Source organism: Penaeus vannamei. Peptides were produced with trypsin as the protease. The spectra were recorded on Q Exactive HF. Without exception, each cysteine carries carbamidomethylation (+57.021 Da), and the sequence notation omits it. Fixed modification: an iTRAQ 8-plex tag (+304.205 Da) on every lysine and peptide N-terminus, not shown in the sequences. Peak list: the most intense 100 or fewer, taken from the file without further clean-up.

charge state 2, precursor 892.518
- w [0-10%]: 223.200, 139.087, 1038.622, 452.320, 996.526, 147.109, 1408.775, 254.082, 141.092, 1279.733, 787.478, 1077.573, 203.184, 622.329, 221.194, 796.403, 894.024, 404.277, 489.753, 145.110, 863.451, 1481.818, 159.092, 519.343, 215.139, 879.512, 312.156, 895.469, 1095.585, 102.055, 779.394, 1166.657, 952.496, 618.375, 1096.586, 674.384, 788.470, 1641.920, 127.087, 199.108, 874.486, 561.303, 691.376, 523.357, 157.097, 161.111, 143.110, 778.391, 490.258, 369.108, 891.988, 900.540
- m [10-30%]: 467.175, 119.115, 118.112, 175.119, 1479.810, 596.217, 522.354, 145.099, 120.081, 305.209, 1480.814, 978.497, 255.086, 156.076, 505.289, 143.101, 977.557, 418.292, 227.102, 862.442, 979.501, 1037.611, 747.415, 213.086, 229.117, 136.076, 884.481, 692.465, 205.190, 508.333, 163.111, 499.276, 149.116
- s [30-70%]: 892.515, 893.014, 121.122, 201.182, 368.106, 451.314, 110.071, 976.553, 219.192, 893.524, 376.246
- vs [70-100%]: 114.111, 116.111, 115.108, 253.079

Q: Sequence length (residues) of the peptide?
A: The peptide is 13 residues long.

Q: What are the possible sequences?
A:
* AELEHILLSLGER [high]

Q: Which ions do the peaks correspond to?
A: {"175.119": "y(1)+", "561.303": "y(5)+", "674.384": "y(6)+", "787.478": "y(7)+", "900.540": "y(8)+", "1037.611": "y(9)+", "1166.657": "y(10)+", "1279.733": "y(11)+", "1408.775": "y(12)+", "376.246": "b(1)+", "505.289": "b(2)+", "618.375": "b(3)+", "747.415": "b(4)+", "884.481": "b(5)+", "499.276": "b(6)++", "892.515": "prec++", "102.055": "Imm-E", "110.071": "Imm-H", "114.111": "reporter ion", "115.108": "reporter ion", "116.111": "reporter ion", "118.112": "reporter ion", "119.115": "reporter ion", "121.122": "reporter ion", "893.014": "prec++ isotope", "1038.622": "y(9)+ isotope"}

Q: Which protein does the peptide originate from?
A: Myosin light chain (C7M84_006026, A0A3R7M961), residues 105 to 117.

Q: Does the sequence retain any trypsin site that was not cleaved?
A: No missed cleavages.

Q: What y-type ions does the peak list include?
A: y1, y5, y6, y7, y8, y9, y10, y11 and y12.